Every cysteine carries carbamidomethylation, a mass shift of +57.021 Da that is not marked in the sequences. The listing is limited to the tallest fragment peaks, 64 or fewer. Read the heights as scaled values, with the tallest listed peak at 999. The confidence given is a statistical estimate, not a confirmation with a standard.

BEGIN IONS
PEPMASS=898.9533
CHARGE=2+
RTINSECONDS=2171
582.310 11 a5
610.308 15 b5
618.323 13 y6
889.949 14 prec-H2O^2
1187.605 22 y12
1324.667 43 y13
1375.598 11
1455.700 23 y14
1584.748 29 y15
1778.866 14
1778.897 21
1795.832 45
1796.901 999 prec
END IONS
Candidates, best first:
1. LVEMHGAENVVASGLDR | 0.90
Molecular formula: C75H125N23O26S
Monoisotopic mass: 1795.8887 Da
Precursor error: +1.9 ppm
Share of listed intensity explained: 93%
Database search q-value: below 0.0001
Neutral mass: 1795.892 Da
Order not fixed by the main ion series: L1-V2, G6-V11, A12-R17

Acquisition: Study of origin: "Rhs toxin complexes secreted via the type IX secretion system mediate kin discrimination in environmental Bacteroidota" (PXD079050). Species: Chryseobacterium nematophagum. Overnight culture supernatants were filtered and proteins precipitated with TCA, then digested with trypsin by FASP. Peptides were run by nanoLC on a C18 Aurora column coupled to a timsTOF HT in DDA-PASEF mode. Protease: trypsin. Spectra from timsTOF HT.